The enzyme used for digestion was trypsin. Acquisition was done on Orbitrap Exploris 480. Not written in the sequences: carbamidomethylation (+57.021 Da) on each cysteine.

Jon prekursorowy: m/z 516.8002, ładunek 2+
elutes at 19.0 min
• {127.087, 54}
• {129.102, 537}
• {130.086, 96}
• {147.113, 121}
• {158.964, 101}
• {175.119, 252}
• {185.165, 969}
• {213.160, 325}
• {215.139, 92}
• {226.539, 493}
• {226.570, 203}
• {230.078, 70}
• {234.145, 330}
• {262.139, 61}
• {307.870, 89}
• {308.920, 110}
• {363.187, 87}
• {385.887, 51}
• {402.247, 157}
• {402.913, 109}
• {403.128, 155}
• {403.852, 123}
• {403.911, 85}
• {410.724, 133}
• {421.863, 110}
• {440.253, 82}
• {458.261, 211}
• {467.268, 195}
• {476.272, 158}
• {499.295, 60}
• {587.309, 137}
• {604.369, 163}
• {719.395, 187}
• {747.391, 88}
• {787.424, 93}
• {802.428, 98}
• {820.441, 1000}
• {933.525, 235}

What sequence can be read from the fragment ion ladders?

Converting the precursor at m/z 516.8002 (2+) to neutral mass gives 1031.586 Da.

The y ladder begins at 19.018 (water plus a proton) and is read from the C-terminus:
y1 147.113: +128.095 = K
y2 234.145: +87.032 = S
y3 363.187: +129.042 = E
y4 476.272: +113.085 = L/I
y5 604.369: +128.097 = K
y6 719.395: +115.026 = D
y7 820.441: +101.046 = T
y8 933.525: +113.084 = L/I
The last y ion falls 99.07 short of MH+, which corresponds to V

The spectrum is assigned to VLTDKLESK, calculated mass 1031.586 Da. These steps cannot tell L from I.

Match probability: 99%
Peaks accounted for: y1 (147.11); y2 (234.15); y3 (363.19); y4 (476.27); y5 (604.37); y6 (719.40); y7 (820.44); y7 2+ (410.72); y8 (933.53); y8 2+ (467.27); b2 (213.16); y1-H2O (129.10); y1-NH3 (130.09); y4-H2O (458.26); y7-H2O (802.43); a2 (185.17); int(LT) (215.14)